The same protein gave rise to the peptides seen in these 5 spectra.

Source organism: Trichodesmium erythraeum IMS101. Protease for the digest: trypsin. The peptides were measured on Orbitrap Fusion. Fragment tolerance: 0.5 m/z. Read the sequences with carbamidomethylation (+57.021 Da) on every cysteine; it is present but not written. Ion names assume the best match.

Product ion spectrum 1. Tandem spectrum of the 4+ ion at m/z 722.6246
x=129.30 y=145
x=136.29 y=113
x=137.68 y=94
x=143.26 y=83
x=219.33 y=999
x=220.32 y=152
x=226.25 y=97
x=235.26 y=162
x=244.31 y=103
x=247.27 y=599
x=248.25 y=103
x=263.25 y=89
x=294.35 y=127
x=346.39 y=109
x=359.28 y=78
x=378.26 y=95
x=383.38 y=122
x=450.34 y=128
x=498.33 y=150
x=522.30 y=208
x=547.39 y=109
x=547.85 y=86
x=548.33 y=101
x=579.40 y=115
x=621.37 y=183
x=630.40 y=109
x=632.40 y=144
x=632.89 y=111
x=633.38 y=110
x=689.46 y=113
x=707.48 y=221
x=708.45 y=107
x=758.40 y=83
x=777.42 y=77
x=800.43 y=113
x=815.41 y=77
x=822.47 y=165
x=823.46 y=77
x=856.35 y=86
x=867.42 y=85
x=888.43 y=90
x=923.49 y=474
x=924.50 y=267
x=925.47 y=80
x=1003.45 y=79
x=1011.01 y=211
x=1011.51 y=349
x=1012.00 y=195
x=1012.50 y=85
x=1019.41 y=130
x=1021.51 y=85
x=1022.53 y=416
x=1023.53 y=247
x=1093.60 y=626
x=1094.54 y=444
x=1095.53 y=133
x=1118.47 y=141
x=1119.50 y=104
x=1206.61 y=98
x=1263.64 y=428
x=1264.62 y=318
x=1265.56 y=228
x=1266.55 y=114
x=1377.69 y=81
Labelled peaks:
- y4, 450.34
- y5, 579.40
- y6, 707.48
- y7, 822.47
- y8, 923.49
- y9, 1022.53
- y10, 1093.60
- y11, 1206.61
- y12, 1263.64
- y12 2+, 632.40
- y19 2+, 1011.51
- b2, 247.27
- b7, 867.42
- b9, 1021.51
- b9-H2O, 1003.45
- a2, 219.33
- y10 2+ or y15 3+, 547.39
- y6 M+1, 708.45
- y7 M+1, 823.46
- y8 M+1, 924.50
- y9 M+1, 1023.53
- y10 M+1, 1094.54
- y12 M+1, 1264.62
Ranking:
* VFVYDKDPGLDDFLGIAVTDKEGVFK 99%

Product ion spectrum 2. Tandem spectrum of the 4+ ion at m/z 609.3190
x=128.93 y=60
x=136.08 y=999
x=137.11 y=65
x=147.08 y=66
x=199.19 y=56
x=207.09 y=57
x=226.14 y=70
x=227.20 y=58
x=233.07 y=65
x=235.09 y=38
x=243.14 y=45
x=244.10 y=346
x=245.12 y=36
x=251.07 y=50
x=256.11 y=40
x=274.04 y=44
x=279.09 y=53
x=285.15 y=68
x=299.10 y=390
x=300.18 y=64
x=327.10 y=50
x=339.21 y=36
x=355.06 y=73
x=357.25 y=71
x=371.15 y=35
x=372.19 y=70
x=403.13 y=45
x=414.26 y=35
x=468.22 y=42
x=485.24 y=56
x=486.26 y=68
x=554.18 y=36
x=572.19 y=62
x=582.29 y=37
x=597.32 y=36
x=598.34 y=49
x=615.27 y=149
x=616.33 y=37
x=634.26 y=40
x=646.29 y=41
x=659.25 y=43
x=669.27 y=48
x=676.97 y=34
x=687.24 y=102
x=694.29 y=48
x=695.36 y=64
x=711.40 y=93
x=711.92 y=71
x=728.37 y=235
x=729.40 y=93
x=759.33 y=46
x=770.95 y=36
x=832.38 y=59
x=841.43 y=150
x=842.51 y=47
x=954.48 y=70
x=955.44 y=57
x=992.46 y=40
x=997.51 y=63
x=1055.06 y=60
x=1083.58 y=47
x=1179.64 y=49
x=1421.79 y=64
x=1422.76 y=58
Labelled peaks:
- y1, 147.08
- y2, 244.10
- y3, 357.25
- y4, 486.26
- y5, 615.27
- y6, 728.37
- y7, 841.43
- y8, 954.48
- y9, 1083.58
- y12, 1421.79
- y12 2+, 711.40
- b2, 327.10
- y2-H2O, 226.14
- y3-H2O, 339.21
- y4-H2O, 468.22
- b17-H2O 3+, 687.24
- a2, 299.10
- a5, 572.19
- immonium Y, 136.08
- y5 M+1, 616.33
- y6 M+1, 729.40
- y7 M+1, 842.51
- y12 M+1, 1422.76
Ranking:
* YYDGTEFHPIKELLLEELPK 99%

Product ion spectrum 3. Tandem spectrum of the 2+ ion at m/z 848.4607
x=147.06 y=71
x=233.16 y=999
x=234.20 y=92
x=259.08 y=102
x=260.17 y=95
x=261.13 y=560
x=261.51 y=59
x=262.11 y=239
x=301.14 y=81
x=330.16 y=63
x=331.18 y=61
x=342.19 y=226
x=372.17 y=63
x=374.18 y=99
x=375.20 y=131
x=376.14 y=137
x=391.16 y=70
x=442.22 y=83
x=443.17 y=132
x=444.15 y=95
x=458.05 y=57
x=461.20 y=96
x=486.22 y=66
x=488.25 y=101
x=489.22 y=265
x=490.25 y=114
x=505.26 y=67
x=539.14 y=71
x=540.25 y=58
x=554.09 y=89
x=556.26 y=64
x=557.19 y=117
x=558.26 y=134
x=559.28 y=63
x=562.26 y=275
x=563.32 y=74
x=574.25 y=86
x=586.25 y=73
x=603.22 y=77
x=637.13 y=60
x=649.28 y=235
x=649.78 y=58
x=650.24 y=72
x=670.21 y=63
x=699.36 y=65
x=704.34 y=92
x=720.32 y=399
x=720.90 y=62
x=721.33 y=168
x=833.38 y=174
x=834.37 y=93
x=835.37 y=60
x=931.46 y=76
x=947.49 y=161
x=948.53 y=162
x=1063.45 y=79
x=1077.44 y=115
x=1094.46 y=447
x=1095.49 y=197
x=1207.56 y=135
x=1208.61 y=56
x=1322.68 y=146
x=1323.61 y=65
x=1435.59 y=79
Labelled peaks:
- y1, 147.06
- y2, 260.17
- y3, 391.16
- y4, 505.26
- y5, 562.26
- y6, 649.28
- y7, 720.32
- y8, 833.38
- y9, 947.49
- y10, 1094.46
- y11, 1207.56
- y12, 1322.68
- y13, 1435.59
- b2, 261.13
- b3, 374.18
- b4, 489.22
- y4-NH3, 488.25
- y10-NH3, 1077.44
- a2, 233.16
- a4, 461.20
- a5, 574.25
- a8, 948.53
- b4 M+1, 490.25
- y5 M+1, 563.32
- y8 M+1, 834.37
- y10 M+1, 1095.49
- y11 M+1, 1208.61
- y12 M+1, 1323.61
Ranking:
* FILDIFNLASGNMLK 99%

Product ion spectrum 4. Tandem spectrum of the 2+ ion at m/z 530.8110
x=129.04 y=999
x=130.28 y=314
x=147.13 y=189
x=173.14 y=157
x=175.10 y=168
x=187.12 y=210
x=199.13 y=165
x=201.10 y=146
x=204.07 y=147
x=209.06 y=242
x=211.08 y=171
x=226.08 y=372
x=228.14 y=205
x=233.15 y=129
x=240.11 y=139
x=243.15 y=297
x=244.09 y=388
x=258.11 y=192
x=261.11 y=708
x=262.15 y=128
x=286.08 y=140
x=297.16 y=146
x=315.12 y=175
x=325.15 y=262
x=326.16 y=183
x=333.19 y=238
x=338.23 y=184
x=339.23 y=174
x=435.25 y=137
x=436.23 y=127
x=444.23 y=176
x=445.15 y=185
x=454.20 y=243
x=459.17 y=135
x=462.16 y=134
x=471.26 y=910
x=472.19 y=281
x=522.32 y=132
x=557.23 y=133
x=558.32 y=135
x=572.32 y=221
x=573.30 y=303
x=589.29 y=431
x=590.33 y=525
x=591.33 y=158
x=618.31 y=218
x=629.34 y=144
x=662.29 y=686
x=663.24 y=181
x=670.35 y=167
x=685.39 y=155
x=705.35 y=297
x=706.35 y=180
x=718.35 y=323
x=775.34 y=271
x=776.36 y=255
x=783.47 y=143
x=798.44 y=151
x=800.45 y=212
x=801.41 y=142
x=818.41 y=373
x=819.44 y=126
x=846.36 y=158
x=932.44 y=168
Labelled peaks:
- y1, 147.13
- y2, 261.11
- y4, 471.26
- y5, 618.31
- y6, 705.35
- y7, 818.41
- y8, 932.44
- b2, 243.15
- b5, 590.33
- b7, 800.45
- y1-H2O, 129.04
- y2-NH3, 244.09
- y4-NH3, 454.20
- b2-NH3, 226.08
- b3-H2O, 338.23
- b5-H2O, 572.32
- b5-NH3, 573.30
- b6-NH3, 670.35
- y4 M+1, 472.19
- b5 M+1, 591.33
- y7 M+1, 819.44
Ranking:
* KNLSFPLNK 99%

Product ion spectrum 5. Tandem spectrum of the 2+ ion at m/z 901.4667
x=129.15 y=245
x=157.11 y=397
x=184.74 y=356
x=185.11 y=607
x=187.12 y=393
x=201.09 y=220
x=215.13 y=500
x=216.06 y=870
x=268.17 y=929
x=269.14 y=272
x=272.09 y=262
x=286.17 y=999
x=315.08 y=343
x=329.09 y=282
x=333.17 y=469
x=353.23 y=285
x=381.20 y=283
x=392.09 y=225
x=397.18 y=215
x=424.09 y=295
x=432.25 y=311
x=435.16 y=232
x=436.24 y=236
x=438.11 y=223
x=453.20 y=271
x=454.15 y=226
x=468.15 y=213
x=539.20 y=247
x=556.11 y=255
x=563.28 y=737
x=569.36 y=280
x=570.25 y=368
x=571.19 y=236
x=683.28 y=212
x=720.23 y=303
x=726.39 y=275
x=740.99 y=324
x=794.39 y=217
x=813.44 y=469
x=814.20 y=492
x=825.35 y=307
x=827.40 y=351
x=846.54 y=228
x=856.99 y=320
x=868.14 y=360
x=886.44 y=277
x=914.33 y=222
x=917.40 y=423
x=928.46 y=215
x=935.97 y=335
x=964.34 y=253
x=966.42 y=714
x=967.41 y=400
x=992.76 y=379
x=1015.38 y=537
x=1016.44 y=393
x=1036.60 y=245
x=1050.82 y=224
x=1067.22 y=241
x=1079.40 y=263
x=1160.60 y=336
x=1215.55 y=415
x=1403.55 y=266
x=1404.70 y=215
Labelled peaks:
- y3, 333.17
- y4, 432.25
- y5, 563.28
- y6, 726.39
- y7, 827.40
- y8, 928.46
- y9, 1015.38
- y11, 1215.55
- y13, 1403.55
- b2, 185.11
- b3, 286.17
- y1-H2O, 129.15
- y2-NH3, 187.12
- b3-H2O, 268.17
- b4-H2O, 381.20
- b5-H2O, 468.15
- b6-H2O, 569.36
- a2, 157.11
- y9 M+1, 1016.44
- y13 M+1, 1404.70
Ranking:
* AITISTSISTTYMVEGK 99%

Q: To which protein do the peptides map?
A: Uncharacterized protein (Tery_4957, Q10V53).

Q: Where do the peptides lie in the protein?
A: AITISTSISTTYMVEGK (4-20), VFVYDKDPGLDDFLGIAVTDKEGVFK (35-60), KNLSFPLNK (279-287), FILDIFNLASGNMLK (355-369), YYDGTEFHPIKELLLEELPK (419-438).

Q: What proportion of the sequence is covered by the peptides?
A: A total of 87 of 452 residues (19%).